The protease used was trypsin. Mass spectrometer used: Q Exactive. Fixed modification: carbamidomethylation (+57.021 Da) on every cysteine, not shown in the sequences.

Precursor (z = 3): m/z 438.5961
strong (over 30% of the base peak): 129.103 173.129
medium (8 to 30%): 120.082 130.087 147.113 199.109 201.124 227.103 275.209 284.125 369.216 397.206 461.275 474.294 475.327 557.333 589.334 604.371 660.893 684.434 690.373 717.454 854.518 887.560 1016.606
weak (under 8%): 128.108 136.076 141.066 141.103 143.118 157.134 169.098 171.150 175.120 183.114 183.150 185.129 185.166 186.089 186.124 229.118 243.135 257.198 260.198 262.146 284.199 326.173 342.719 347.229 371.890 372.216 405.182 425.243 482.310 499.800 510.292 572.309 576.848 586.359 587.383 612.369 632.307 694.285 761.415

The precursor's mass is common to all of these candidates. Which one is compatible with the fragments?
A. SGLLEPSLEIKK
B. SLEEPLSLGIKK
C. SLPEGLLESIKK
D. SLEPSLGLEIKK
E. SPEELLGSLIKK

C: SLPEGLLESIKK. In terms of matched b and y ions, the counts are 3 for A, 4 for B, 9 for C, 5 for D and 2 for E.

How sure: almost certain
Ions assigned: 147.11 y1 +K; 275.21 y2 +K; 475.33 y4 +SI; 604.37 y5 +E; 717.45 y6 +L; 887.56 y8 +GL; 1016.61 y9 +E; 557.33 y10++ +P; 371.89 y10+++; 201.12 b2 +SL; 129.10 y1-H2O; 130.09 y1-NH3; 257.20 y2-H2O; 586.36 y5-H2O; 499.80 y9-H2O++; 183.11 b2-H2O; 173.13 a2; 199.11 PE-CO internal; 227.10 PE internal; 243.14 LE internal; 284.13 PEG internal; 284.20 GLL internal; 510.29 PEGLL internal